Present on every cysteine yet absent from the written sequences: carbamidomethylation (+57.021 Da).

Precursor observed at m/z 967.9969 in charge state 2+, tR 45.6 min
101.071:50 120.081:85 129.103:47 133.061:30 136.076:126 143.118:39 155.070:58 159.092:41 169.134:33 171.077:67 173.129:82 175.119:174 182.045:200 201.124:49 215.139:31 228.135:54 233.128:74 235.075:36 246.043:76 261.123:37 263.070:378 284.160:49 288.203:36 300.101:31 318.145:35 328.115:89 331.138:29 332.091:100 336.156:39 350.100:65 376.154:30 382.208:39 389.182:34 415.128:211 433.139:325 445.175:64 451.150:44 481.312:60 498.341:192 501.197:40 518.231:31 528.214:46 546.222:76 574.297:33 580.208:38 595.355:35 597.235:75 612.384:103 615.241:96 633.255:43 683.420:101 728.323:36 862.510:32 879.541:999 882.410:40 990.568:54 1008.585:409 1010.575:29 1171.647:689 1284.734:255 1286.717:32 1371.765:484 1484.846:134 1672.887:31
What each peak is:
136.076 → immonium Y
173.129 → int. LS-CO
175.119 → y1
201.124 → int. LS
215.139 → int. TL
235.075 → a2
263.070 → b2
288.203 → y2
332.091 → b3-H2O
350.100 → b3
382.208 → int. PVAN
433.139 → b4-H2O
451.150 → b4
481.312 → y4-NH3
498.341 → y4
546.222 → b5-H2O
595.355 → y5-NH3
612.384 → y5
633.255 → b6-H2O
683.420 → y6
862.510 → y8-NH3
879.541 → y8
990.568 → y9-H2O
1008.585 → y9
1171.647 → y10
1284.734 → y11
1371.765 → y12
1484.846 → y13
Peptide: DM(+15.99)STLSLYEPVANPLLR
Match confidence: 99%
PTMs: oxidation on M2 | Elemental formula: C85H139N21O28S | Precursor mass error: -1.4 ppm | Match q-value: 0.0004 | Observed mass: 1933.979 Da | Residues whose order the peaks leave open: D1-M2, P10-V11, P14-L15

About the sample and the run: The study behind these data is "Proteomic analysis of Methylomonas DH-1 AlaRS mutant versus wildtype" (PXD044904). Biological source: Methylomonas sp. The study asks why a single-point mutation (L219M) in alanyl-tRNA synthetase raises lactate tolerance in the methanotroph Methylomonas sp. DH-1. Whole-cell proteomes of strains carrying wild-type AlaRS or AlaRS L219M were compared under normal growth and lactate stress. Conditions of this sample: strain: DH-1; material: cells; medium: nitrate mineral salts medium with 20% methane. Enzyme: trypsin. These are HCD spectra acquired on Q Exactive Plus.